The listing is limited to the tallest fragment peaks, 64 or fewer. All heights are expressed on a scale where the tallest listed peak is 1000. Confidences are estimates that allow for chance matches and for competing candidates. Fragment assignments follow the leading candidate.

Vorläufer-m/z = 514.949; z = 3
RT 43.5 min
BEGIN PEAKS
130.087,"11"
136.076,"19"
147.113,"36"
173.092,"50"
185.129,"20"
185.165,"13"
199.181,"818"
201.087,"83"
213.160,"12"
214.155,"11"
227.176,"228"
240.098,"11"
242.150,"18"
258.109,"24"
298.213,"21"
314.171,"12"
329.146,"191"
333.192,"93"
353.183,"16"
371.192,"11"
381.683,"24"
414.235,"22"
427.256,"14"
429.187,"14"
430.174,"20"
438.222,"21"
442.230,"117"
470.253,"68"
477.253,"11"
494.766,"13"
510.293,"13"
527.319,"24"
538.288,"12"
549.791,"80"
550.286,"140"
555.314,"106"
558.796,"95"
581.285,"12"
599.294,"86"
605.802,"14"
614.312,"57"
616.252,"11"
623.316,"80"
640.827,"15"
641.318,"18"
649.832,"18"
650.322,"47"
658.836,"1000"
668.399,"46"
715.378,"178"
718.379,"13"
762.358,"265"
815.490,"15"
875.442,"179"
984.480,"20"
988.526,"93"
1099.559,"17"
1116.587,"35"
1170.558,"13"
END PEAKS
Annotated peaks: y10^2+ at 658.84; a2 at 199.18; y5 at 762.36; b2 at 227.18; AEQ internal at 329.15; y6 at 875.44; y11^2+ at 715.38; y8-NH3^2+ at 550.29; IAEQ internal at 442.23; b5 at 555.31; y8^2+ at 558.80; y7 at 988.53; y2 at 333.19; y4 at 599.29; AE internal at 201.09; y8-H2O^2+ at 549.79; y9^2+ at 623.32; y3 at 470.25; y9-H2O^2+ at 614.31; AE-CO internal at 173.09; y10-NH3^2+ at 650.32; b6 at 668.40; y1 at 147.11; y8 at 1116.59; y5^2+ at 381.68; a5 at 527.32; EQ internal at 258.11; y6^2+ at 438.22; b3 at 298.21; IA internal at 185.13; YEH internal at 430.17; imm(Y) at 136.08; y10-H2O^2+ at 649.83; QL internal at 242.15; y8-NH3 at 1099.56; EQL-H2O internal at 353.18; b4 at 427.26; y7^2+ at 494.77; IAE internal at 314.17; y4-H2O at 581.29; b5-NH3 at 538.29; y1-NH3 at 130.09; EQ-H2O internal at 240.10; QL-CO internal at 214.16; YEHW internal at 616.25; y11^3+ at 477.25; EQL internal at 371.19
Top hit: LIAEQLLYEHWK - 99%
Matched intensity: 96% | Cleavages seen: 11 of 11 | Neutral mass: 1541.825 Da

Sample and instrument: Sample conditions: run type: standard. The technique used to fragment the peptides was HCD. Material: synthetic peptides.